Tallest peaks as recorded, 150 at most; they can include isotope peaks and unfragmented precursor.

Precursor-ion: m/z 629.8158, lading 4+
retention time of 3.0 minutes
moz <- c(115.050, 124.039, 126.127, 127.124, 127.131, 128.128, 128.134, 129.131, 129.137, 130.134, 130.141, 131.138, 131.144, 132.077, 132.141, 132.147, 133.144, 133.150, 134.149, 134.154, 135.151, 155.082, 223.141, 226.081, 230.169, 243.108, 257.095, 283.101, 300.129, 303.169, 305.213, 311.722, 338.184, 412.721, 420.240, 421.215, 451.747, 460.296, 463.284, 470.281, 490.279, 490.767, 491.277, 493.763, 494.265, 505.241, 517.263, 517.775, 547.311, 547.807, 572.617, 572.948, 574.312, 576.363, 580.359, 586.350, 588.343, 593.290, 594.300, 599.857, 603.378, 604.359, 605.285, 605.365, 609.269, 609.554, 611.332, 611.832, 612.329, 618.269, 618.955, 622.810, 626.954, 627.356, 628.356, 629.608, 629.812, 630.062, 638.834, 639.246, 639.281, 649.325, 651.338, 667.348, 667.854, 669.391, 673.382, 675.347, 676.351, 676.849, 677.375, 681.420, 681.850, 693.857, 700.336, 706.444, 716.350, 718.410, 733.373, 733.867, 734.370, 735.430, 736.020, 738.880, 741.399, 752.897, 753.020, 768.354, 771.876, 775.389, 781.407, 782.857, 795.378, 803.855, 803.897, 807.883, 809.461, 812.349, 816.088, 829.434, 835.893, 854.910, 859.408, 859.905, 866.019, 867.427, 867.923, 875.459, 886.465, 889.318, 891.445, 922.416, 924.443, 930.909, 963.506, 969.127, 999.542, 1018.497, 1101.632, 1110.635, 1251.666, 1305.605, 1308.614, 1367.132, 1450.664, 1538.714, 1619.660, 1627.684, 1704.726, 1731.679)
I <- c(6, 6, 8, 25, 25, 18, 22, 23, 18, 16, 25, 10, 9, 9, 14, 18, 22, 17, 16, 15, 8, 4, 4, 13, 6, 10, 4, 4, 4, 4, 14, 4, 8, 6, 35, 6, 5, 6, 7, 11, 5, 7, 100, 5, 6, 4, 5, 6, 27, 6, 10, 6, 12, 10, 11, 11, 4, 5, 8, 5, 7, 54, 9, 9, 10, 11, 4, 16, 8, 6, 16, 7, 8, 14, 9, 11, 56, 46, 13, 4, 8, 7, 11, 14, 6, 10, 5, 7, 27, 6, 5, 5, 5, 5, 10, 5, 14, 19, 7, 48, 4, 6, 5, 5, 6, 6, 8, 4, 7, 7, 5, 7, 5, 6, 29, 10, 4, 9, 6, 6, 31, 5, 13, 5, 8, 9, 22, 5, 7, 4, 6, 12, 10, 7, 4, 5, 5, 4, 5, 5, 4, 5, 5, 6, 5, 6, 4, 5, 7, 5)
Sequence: [+304.2071]-DAINQGM[+15.9949]DEELERDEK[+304.2071]
Assignment confidence: 99%
Mods: a TMTpro tag on the N-terminus, oxidation on M7 and a TMTpro tag on K16 | Elemental formula: C91[13C]14H172N24[15N]4O40S | Theoretical neutral mass: 2515.2357 Da | Intensity explained: 57% | From protein: Pyruvate dehydrogenase E1 component subunit beta, mitochondrial (PDHB, P11177) | Residues: 37-52 | Organism: Homo sapiens | Residues whose order the peaks leave open: G6-M7, E12-D14, E15-K16
Interpreted peaks:
126.127 → reporter ion
127.124 → reporter ion
127.131 → reporter ion
128.128 → reporter ion
128.134 → reporter ion
129.131 → reporter ion
129.137 → reporter ion
130.134 → reporter ion
130.141 → reporter ion
131.138 → reporter ion
131.144 → reporter ion
132.141 → reporter ion
132.147 → reporter ion
133.144 → reporter ion
133.150 → reporter ion
134.149 → reporter ion
134.154 → reporter ion
135.151 → reporter ion
243.108 → internal NQ
300.129 → internal NQG
305.213 → cleaved tag
420.240 → b1
463.284 → a2
490.767 → y5^2
491.277 → b2
547.311 → y6^2
576.363 → a3
580.359 → y2
586.350 → b3-H2O
604.359 → b3
605.365 → b3 M+1
611.832 → y7^2
612.329 → y7^2 M+1
629.812 → precursor^4
630.062 → precursor^4 M+1
667.348 → y8-H2O^2
667.854 → y8-H2O^2 M+1
676.351 → y8^2
676.849 → y8^2 M+1
677.375 → y3-H2O
718.410 → b4
733.867 → y9^2
734.370 → y9^2 M+1
803.897 → y11-CH4SO^2
829.434 → b5-NH3
835.893 → y11^2
886.465 → b6-NH3
963.506 → y5-NH3

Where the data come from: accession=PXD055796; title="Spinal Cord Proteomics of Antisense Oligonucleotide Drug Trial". Species of origin: Homo sapiens. The sample: run type: fraction series; material: spinal cord tissue; extract: high-pH reversed-phase peptide fraction; fraction: 28. The peptides result from digestion with trypsin. Fragmentation: HCD; instrument: Orbitrap Astral.